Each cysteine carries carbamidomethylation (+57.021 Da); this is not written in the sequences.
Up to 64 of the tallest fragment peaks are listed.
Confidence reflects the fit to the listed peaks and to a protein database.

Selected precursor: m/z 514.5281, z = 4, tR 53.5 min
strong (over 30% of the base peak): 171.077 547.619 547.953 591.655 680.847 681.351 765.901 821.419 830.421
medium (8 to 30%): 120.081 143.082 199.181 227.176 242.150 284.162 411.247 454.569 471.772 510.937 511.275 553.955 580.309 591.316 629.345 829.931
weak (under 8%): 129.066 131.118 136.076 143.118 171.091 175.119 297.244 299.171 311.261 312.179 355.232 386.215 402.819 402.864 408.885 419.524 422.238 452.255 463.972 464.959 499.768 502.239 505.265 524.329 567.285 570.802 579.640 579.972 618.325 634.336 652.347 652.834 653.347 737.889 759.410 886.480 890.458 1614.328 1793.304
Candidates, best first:
#1 (+42.01)-QILQGLGYLHDNHIVHR: near certain, 99%
Modifications: acetylation on the N-terminus
Chemical formula: C92H143N29O25
Precursor mass error: +1.1 ppm
Explained intensity: 61%
Protein match: Mitogen-activated protein kinase kinase kinase 6 (MAP3K6, O95382)
Location: 754-770
Neutral mass: 2054.083 Da
Stretches of unproven order: G5-L6, L9-H10, D11-H13
Labelled peaks:
imm Y: 136.076
a1: 143.082
b1: 171.077
y1: 175.119
IL-CO internal: 199.181
IL internal: 227.176
LQ internal: 242.150
b2: 284.162
LQG internal: 299.171
y2: 312.179
ILQ internal: 355.232
y3: 411.247
y8-H2O++: 505.265
y13+++: 510.937
y13+++ iso1: 511.275
y4: 524.329
y9++: 570.802
y15+++: 591.316
y15+++ iso1: 591.655
y10++: 652.347
y11++: 680.847
y11++ iso1: 681.351
y13++: 765.901
y14-NH3++: 821.419
y14++: 829.931
y15++: 886.480
y7: 890.458

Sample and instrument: The sample was obtained from Homo sapiens. Digest: trypsin. The fragments were produced by HCD.